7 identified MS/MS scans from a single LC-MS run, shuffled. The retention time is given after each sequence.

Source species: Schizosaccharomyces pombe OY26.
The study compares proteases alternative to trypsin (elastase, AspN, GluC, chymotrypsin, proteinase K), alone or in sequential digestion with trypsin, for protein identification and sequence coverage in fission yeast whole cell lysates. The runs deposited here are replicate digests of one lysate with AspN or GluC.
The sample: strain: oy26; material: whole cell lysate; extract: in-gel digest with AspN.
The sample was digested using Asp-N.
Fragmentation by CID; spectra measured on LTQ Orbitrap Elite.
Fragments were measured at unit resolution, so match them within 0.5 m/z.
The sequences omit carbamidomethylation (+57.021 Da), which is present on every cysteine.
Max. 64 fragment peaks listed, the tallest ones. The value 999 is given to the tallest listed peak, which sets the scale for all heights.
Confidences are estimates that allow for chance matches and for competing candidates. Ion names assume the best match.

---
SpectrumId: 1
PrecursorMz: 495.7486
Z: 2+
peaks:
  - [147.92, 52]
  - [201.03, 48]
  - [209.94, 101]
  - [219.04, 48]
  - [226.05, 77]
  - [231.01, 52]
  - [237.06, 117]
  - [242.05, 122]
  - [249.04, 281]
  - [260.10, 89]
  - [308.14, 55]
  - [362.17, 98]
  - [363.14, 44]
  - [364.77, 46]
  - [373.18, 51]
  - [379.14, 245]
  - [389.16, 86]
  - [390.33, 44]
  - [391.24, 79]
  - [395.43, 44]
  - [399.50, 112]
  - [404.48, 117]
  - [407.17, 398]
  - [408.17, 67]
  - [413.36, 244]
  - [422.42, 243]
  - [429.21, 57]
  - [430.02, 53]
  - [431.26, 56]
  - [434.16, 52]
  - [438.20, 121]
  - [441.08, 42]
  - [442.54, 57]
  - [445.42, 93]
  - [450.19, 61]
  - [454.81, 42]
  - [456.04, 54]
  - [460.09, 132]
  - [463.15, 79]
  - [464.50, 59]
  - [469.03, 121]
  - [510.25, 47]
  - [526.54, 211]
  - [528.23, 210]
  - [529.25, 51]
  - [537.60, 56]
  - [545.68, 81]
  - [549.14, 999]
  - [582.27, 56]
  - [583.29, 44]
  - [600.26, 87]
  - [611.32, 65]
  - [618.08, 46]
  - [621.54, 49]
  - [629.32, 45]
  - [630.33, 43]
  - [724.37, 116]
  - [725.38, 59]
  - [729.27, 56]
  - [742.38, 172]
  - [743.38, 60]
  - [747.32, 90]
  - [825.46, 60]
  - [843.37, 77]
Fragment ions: y2 (249.04), y3 (362.17), y4 (463.15), y5 (600.26), y6 (747.32), y7++ (438.20), b3 (391.24), b4 (528.23), b5 (629.32), b6 (742.38), b7 (843.37), b7++ (422.42), y2-H2O (231.01), y5-H2O (582.27), y6-H2O (729.27), b2-H2O (226.05), b3-H2O (373.18), b4-H2O (510.25), b5-H2O (611.32), b6-H2O (724.37), b7-H2O (825.46), b4 iso1 (529.25), b6 iso1 (743.38)
Candidates:
- DKFHTLTE | 0.99
RT (min): 47.0

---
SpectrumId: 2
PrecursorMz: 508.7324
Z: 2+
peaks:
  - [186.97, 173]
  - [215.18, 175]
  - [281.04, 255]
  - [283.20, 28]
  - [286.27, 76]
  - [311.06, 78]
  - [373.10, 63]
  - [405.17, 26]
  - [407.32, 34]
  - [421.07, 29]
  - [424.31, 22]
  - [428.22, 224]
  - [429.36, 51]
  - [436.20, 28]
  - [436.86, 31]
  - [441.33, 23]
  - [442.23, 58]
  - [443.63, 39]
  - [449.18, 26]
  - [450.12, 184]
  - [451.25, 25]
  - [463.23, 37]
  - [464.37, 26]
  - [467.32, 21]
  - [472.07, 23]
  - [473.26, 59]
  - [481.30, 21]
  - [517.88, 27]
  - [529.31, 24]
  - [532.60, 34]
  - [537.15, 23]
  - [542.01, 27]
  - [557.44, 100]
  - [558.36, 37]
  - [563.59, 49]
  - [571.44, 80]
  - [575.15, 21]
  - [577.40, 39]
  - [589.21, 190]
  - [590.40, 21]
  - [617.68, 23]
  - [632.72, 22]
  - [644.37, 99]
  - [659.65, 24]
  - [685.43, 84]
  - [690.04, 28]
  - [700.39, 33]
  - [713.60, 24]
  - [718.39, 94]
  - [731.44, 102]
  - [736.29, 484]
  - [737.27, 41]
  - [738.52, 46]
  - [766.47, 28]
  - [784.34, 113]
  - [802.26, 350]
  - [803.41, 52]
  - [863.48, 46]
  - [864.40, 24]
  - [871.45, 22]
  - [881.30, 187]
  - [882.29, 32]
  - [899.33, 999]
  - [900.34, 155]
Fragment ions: y2 (281.04), y3 (428.22), y4 (557.44), y5 (644.37), y6 (731.44), y7 (802.26), b2 (215.18), b3 (286.27), b4 (373.10), b6 (589.21), b7 (736.29), b8 (899.33), y7-H2O (784.34), b5-H2O (442.23), b7-H2O (718.39), b8-H2O (881.30), a2 (186.97), y3 iso1 (429.36), y4 iso1 (558.36), b6 iso1 (590.40), b7 iso1 (737.27), y7 iso1 (803.41), b8-H2O iso1 (882.29), b8 iso1 (900.34)
Candidates:
- DVASSEFYV | 0.99
RT (min): 96.0

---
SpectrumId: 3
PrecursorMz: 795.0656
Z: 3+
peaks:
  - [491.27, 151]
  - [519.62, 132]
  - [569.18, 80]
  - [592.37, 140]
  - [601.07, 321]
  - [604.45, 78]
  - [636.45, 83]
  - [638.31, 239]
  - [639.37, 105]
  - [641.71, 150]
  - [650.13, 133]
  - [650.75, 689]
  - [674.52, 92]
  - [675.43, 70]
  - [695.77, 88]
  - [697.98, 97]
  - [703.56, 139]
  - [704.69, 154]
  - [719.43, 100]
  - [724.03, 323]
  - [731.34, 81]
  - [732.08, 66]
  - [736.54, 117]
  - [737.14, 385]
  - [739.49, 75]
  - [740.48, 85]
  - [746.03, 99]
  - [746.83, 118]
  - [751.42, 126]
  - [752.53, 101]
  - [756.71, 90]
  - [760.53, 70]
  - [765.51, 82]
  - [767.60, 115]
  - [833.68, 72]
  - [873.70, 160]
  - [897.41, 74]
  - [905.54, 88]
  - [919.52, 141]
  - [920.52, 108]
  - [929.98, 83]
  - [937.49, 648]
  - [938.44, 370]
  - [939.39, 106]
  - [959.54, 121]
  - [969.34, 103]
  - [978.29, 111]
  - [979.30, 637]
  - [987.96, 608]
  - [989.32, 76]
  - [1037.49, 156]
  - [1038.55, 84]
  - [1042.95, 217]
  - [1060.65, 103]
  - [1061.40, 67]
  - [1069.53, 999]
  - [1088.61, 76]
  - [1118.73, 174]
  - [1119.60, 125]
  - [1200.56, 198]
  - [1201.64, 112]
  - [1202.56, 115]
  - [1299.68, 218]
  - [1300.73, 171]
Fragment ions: y5 (638.31), y12++ (724.03), y15++ (897.41), y17++ (1042.95), b6 (719.43), b8 (937.49), b12++ (703.56), b13++ (767.60), b15++ (873.70), b17++ (987.96), b18++ (1069.53), b19++ (1118.73), y4-H2O (491.27), y9-H2O (1088.61), b8-H2O (919.52), y8 or y16++ (978.29), b8 iso1 (938.44)
Candidates:
- DAIKYQAFPNEKKPDEVYVE | 0.99
RT (min): 69.2

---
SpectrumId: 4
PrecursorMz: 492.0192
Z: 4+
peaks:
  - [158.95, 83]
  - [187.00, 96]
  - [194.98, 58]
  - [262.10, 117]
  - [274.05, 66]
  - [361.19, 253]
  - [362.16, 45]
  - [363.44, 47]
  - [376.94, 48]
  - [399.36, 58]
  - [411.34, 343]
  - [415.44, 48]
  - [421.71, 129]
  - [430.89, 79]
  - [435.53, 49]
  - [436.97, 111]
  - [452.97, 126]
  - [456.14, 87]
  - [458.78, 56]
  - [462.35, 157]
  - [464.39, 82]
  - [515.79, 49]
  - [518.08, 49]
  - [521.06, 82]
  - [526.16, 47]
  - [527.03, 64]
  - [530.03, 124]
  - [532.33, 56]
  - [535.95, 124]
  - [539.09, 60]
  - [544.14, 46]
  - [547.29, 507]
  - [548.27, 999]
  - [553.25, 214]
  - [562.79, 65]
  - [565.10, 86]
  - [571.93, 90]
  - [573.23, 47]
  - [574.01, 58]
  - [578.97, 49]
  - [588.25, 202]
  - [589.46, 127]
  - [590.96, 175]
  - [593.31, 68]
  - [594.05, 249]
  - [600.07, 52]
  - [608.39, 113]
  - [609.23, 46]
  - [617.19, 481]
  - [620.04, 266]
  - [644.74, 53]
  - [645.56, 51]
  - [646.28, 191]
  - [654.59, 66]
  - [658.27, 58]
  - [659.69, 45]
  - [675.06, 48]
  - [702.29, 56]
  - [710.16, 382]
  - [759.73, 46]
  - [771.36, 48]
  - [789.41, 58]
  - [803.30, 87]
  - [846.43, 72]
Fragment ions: y2 (262.10), y3 (361.19), y4 (547.29), y14++ (846.43), b2 (187.00), b3 (274.05), b10++ (515.79), b12++ (646.28), b13++ (710.16), y5-NH3 (658.27), y6-NH3 (771.36), a6 (548.27), y13+++ or b14+++ (535.95), y13++ or b14++ (803.30), y3 iso1 (362.16)
Candidates:
- DASSSKKPKTFIQWVSR | 0.99
RT (min): 60.4

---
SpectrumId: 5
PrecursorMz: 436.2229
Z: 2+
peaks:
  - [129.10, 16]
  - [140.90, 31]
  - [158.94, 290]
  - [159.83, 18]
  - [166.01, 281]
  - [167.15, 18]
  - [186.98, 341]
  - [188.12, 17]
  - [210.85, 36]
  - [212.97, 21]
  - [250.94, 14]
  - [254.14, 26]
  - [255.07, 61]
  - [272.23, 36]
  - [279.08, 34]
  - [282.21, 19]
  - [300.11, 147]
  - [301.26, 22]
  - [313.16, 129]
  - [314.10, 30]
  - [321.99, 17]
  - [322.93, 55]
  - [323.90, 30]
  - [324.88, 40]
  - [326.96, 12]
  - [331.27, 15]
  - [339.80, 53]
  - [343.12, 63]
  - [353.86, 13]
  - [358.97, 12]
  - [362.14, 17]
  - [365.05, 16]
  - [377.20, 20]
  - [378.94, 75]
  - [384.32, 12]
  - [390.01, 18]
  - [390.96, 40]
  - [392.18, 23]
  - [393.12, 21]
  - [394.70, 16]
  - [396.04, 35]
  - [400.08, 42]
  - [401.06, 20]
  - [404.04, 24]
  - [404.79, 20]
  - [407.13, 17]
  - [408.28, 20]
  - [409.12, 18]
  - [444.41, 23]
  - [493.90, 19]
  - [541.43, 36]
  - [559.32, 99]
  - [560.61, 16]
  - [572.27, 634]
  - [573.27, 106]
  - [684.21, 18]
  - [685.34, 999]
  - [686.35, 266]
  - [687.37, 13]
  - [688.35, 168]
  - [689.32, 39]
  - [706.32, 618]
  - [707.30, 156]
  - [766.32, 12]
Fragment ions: y1 (166.01), y2 (313.16), y4 (572.27), y5 (685.34), y5++ (343.12), b2 (186.98), b3 (300.11), b5 (559.32), b6 (706.32), b6-H2O (688.35), a2 (158.94), a3 (272.23), y4 iso1 (573.27), y5 iso1 (686.35), b6 iso1 (707.30)
Candidates:
- DALKMFF | 0.99
RT (min): 101.1

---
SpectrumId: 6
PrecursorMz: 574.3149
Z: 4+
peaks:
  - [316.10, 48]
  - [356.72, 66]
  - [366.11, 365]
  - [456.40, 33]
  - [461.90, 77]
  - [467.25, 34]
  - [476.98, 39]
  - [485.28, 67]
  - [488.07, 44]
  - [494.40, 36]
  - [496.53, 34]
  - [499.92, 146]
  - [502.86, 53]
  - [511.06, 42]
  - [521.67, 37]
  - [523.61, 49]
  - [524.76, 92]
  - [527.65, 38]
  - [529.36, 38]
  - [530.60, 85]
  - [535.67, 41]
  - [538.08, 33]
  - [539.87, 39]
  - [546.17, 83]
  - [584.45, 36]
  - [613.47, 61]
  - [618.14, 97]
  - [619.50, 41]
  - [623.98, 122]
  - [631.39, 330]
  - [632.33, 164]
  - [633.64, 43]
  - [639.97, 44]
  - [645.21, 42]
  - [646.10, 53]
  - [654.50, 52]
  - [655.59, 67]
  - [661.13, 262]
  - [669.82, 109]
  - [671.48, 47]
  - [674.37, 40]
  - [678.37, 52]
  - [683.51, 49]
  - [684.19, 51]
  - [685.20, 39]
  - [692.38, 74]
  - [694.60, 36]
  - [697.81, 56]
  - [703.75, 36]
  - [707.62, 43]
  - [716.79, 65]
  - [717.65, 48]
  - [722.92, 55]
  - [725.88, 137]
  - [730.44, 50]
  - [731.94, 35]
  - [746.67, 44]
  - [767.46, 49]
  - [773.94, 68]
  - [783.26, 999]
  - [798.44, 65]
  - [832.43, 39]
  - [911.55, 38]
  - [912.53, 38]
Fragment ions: y6 (631.39), y7 (730.44), y7++ (366.11), y10++ (530.60), y12++ (623.98), y14+++ (499.92), b7 (798.44), b9++ (524.76), b14++ (783.26), b11++ or y17+++ (618.14), y18+++ or b12++ (661.13), y6 iso1 (632.33)
Candidates:
- DAQKLLELHGESQDVGTKVVK | 0.99
RT (min): 61.7

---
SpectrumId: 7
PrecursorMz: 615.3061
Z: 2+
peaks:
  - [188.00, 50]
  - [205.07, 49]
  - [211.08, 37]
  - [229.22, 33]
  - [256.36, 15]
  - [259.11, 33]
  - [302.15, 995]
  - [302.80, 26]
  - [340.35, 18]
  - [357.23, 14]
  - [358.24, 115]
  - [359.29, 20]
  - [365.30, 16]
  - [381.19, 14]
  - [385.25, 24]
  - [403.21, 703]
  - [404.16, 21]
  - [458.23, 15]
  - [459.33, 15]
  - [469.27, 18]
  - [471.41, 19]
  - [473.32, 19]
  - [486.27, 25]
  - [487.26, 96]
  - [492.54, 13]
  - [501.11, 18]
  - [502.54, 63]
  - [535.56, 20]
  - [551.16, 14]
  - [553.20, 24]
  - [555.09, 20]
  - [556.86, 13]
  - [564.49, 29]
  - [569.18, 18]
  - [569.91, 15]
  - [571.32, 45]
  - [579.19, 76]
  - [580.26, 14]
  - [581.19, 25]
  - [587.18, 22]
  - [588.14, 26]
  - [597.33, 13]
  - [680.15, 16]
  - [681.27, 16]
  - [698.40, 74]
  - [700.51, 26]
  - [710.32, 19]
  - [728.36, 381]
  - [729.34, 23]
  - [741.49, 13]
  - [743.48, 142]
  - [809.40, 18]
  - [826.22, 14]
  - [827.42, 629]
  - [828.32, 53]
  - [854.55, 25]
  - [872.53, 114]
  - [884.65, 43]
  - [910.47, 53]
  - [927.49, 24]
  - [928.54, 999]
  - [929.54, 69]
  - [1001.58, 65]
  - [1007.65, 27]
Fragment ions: y1 (205.07), y2 (302.15), y3 (403.21), y6 (743.48), y7 (872.53), y8 (1001.58), b2 (229.22), b3 (358.24), b4 (487.26), b6 (728.36), b7 (827.42), b8 (928.54), y3-H2O (385.25), y7-H2O (854.55), b8-H2O (910.47), b9-H2O (1007.65), a6 (700.51), b3 iso1 (359.29), y3 iso1 (404.16), b6 iso1 (729.34), b7 iso1 (828.32), b8 iso1 (929.54)
Candidates:
- (+42.01)-SVEEQIVTPW | 0.99
RT (min): 131.6